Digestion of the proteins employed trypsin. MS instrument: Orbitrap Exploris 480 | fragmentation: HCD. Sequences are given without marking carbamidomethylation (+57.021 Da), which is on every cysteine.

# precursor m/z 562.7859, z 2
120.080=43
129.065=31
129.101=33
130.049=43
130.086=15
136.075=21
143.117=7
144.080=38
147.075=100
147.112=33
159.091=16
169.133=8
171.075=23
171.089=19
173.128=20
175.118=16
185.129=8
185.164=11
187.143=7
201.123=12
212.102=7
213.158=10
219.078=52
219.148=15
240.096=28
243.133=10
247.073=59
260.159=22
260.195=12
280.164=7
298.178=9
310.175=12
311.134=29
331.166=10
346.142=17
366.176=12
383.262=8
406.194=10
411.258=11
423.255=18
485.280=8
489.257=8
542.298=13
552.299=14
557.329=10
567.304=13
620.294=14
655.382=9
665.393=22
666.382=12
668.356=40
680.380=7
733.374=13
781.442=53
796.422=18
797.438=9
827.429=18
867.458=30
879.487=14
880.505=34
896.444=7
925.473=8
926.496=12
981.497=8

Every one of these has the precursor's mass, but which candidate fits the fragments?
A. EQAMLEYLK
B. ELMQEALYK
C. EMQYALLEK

Answer: A

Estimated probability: 99%
Fragment annotation: 129.10 y1-H2O, 130.09 y1-NH3, 136.08 immonium Y, 147.11 y1, 240.10 b2-H2O, 260.20 y2, 311.13 b3-H2O, 423.26 y3, 489.26 y8-H2O²⁺, 552.30 y4, 796.42 y6, 867.46 y7